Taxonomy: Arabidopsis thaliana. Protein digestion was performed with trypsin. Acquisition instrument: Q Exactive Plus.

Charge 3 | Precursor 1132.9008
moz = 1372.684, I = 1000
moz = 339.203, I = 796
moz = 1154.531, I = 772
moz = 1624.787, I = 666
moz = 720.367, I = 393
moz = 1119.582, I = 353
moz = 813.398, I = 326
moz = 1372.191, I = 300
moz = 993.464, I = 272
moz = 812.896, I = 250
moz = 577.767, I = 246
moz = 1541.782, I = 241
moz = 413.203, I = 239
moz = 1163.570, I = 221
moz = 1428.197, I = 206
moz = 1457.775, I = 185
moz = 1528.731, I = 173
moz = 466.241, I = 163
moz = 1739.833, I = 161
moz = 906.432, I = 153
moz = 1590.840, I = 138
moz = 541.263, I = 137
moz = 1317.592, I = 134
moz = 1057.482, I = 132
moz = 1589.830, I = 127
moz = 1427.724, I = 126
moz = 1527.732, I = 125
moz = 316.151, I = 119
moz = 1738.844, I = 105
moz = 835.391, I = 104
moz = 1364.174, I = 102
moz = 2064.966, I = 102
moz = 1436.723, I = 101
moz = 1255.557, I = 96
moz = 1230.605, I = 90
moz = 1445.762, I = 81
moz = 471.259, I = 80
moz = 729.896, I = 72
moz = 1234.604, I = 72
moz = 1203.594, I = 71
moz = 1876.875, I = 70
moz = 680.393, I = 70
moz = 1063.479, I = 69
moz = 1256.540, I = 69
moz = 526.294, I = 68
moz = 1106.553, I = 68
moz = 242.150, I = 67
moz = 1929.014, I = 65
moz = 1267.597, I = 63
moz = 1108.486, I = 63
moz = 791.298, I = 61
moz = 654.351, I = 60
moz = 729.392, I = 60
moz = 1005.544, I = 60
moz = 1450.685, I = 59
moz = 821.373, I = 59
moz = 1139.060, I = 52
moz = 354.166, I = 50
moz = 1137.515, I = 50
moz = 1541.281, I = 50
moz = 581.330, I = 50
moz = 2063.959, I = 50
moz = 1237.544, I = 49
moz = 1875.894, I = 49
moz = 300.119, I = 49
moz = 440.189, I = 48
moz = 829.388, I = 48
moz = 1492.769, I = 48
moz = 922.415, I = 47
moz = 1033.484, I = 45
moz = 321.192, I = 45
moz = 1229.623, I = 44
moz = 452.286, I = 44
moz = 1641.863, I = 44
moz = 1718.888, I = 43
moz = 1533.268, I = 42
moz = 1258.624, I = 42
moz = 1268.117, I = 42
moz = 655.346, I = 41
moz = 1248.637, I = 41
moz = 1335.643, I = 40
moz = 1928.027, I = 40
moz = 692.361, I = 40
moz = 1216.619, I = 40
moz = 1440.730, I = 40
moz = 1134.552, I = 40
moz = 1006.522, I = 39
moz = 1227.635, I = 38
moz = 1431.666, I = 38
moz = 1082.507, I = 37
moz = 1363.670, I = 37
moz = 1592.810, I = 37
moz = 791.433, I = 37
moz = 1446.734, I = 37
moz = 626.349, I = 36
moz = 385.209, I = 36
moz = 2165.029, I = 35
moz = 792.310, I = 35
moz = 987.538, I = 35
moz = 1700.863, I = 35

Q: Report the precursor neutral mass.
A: It is 3395.681 Da, since (m/z − 1.00728) × 3 gives that value.

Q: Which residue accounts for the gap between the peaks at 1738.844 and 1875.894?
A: The gap equals 137.050 and corresponds to histidine (H), which has a residue mass of 137.059.

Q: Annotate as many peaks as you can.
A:
466.241: y3 +QYR
829.388: y6 +TFD
1057.482: y8 +PM
1154.531: y9 +P
577.767: y9²⁺
1317.592: y10 +Y
1527.732: y12 +PL
1624.787: y13 +P
812.896: y13²⁺
1738.844: y14 +N
1875.894: y15 +H
2063.959: y17 +ST
1372.191: y23²⁺
1492.769: y25²⁺ +IQ
1541.281: y26²⁺ +P
316.151: b3 +SDI
413.203: b4 +P
526.294: b5 +I
654.351: b6 +Q
1137.515: y9-NH3
1258.624: y21-NH3²⁺
1363.670: y23-NH3²⁺
1427.724: y24-NH3²⁺
1641.863: b15-NH3
385.209: a4
626.349: a6
339.203: int PIQ
440.189: int STHN
452.286: int IPIQ
471.259: int PPLY
581.330: int PLQEL
813.398: y13²⁺ iso1
1364.174: y23-NH3²⁺ iso1
1528.731: y12 iso1
1739.833: y14 iso1
2064.966: y17 iso1

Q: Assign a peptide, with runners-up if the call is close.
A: SDIPIQPLQELVSTHNPPLYPPMTFDQYR (confidence 0.99)

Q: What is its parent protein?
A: Jasmonate-induced oxygenase 2 (JOX2, Q9FFF6), residues 322 to 350; the same sequence is also encoded elsewhere (other genes: 2).

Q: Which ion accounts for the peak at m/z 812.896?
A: The peak at m/z 812.896 is y13²⁺: the last 13 residues (PPLYPPMTFDQYR), charge 2+.

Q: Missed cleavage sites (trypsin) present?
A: Missed cleavages: none.